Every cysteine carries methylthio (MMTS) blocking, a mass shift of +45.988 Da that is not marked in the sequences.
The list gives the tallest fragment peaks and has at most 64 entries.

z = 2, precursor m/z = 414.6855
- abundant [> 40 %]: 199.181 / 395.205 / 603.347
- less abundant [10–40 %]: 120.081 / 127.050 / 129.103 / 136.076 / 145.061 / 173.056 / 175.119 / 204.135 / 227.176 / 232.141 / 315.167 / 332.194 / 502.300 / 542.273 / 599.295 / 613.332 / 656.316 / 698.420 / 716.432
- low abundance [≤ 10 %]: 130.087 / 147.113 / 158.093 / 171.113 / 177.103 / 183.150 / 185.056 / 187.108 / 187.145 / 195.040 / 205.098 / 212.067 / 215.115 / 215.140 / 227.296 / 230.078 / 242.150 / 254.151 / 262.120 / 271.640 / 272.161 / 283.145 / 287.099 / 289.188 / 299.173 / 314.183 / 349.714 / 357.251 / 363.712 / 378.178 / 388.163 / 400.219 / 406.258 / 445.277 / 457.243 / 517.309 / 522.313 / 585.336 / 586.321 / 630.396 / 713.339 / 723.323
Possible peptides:
  DGGGFYGR (high, 99%)
Molecular formula: C36H49N11O12
Calculated mass: 827.3562 Da
Precursor mass error: +0.3 ppm
Bond coverage: 7 of 7
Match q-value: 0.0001
Assignments: 175.119 is y1+ | 232.141 is y2+ | 395.205 is y3+ | 542.273 is y4+ | 271.640 is y4++ | 599.295 is y5+ | 656.316 is y6+ | 713.339 is y7+ | 173.056 is b2+ | 230.078 is b3+ | 287.099 is b4+ | 158.093 is y1-NH3+ | 215.115 is y2-NH3+ | 378.178 is y3-NH3+ | 212.067 is b3-H2O+ | 145.061 is a2+ | 262.120 is internal-GGF | 120.081 is imm F | 136.076 is imm Y

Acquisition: The sample is from Arabidopsis thaliana. Conditions of this sample: strain: Col-0; material: seedlings, 7-day-old; extract: streptavidin pull-down of biotinylated proteins, on-bead trypsin digest. The protease here was trypsin. Acquisition: HCD on Orbitrap Exploris 480.